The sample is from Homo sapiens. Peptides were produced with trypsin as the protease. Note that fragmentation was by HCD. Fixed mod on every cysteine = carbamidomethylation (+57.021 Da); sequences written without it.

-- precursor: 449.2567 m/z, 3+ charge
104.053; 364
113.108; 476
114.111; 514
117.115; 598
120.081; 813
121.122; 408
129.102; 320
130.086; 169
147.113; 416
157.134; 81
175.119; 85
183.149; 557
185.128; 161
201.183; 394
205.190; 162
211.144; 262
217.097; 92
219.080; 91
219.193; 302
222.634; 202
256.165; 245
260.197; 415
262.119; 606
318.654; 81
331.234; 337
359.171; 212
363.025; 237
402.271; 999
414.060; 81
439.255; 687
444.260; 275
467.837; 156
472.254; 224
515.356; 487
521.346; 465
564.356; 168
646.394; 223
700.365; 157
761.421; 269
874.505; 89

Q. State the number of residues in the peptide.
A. A total of 12 residues.

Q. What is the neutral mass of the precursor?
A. 1344.748 Da [(m/z − 1.00728) × 3].

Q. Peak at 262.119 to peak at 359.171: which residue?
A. The separation is 97.052, consistent with proline (P) at residue mass 97.053.

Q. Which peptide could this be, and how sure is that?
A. FNPILDMLAALK
Match confidence: 99%
Also possible: none found

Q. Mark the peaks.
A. M immonium = 104.053, F immonium = 120.081, y1-18 = 129.102, y1-17 = 130.086, y1 = 147.113, int(LA-28) = 157.134, int(PI-28) = 183.149, int(LA) = 185.128, int(PI) = 211.144, int(LAA) = 256.165, y2 = 260.197, b2 = 262.119, y3 = 331.234, b3 = 359.171, y4 = 402.271, int(PILD) = 439.255, a4 = 444.260, b4 = 472.254, y5 = 515.356, y6 = 646.394, b6 = 700.365, y7 = 761.421, y8 = 874.505